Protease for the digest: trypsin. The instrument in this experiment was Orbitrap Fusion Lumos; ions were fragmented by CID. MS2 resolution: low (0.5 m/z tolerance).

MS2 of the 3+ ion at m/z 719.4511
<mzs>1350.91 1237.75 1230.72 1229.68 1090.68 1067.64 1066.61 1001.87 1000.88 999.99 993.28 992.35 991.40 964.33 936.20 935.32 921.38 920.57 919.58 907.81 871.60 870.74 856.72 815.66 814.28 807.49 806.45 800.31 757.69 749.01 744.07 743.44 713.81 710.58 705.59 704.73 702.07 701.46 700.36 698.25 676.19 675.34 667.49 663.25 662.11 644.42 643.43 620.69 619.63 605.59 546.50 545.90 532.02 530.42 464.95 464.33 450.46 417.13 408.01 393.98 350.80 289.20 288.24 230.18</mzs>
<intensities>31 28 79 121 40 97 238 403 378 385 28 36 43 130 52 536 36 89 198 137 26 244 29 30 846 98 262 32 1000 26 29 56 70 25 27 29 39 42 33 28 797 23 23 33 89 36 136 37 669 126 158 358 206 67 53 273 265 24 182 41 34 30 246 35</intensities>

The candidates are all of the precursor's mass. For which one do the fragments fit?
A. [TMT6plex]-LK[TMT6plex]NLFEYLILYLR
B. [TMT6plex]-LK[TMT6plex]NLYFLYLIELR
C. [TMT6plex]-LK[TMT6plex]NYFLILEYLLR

Candidate B. b and y ions matched: 10 for A, 24 for B and 14 for C.

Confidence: 0.99
Annotated peaks: y2 288.24, y3 417.13, y4 530.42, y5 643.43, y6 806.45, y7 919.58, y8 1066.61, y9 1229.68, y12^2 907.81, y12^3 605.59, b2 700.36, b2^2 350.80, b3^2 408.01, b4^2 464.33, b5 1090.68, b5^2 545.90, b6 1237.75, b6^2 619.63, b7 1350.91, b7^2 676.19, b8^2 757.69, b9^2 814.28, b10^2 870.74, b11^2 935.32, y5 iso1 644.42, y6 iso1 807.49, y7 iso1 920.57, y8 iso1 1067.64, y9 iso1 1230.72